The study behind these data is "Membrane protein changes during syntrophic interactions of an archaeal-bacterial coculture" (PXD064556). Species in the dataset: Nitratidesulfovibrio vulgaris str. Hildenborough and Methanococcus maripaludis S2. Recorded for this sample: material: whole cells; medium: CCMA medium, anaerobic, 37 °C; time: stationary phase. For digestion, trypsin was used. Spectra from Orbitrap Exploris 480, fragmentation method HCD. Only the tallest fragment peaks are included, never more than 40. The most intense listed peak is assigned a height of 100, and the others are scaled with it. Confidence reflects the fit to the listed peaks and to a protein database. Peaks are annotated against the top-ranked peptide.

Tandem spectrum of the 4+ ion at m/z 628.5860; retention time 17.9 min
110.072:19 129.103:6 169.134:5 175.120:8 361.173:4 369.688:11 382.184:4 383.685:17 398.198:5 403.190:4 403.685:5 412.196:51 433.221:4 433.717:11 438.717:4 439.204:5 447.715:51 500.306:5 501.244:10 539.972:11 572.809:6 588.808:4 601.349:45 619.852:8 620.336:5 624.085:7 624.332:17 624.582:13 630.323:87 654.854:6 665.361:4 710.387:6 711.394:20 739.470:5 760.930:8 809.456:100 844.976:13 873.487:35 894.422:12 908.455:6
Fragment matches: [(175.12, "y1 +R"), (710.39, "y6"), (654.85, "y11²⁺"), (711.39, "y12²⁺ +I"), (760.93, "y13²⁺ +V"), (809.46, "y14²⁺ +P"), (539.97, "y14³⁺"), (844.98, "y15²⁺ +A"), (873.49, "y16²⁺ +G"), (501.24, "b4"), (383.69, "b6²⁺ +QH"), (412.20, "b7²⁺ +G"), (894.42, "b8 +A"), (447.72, "b8²⁺"), (403.19, "b7-H2O²⁺"), (403.69, "b7-NH3²⁺"), (439.20, "b8-NH3²⁺"), (624.09, "precursor-H2O⁴⁺"), (624.33, "precursor-NH3⁴⁺"), (110.07, "imm H"), (624.58, "precursor-NH3⁴⁺ iso1")]
Peptide: QRSEQHGAPVIVVREDTYTVAR
Assignment confidence: strong, 90%
PTMs: none
Calculated mass: 2510.2990 Da
Error: +6.3 ppm
Intensity explained: 64%
Backbone bonds with an ion: 9 of 21
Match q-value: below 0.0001
Organism: Nitratidesulfovibrio vulgaris
Observed mass: 2510.315 Da
Stretches of unproven order: Q1-E4, Q5-H6, V12-D16, T17-A21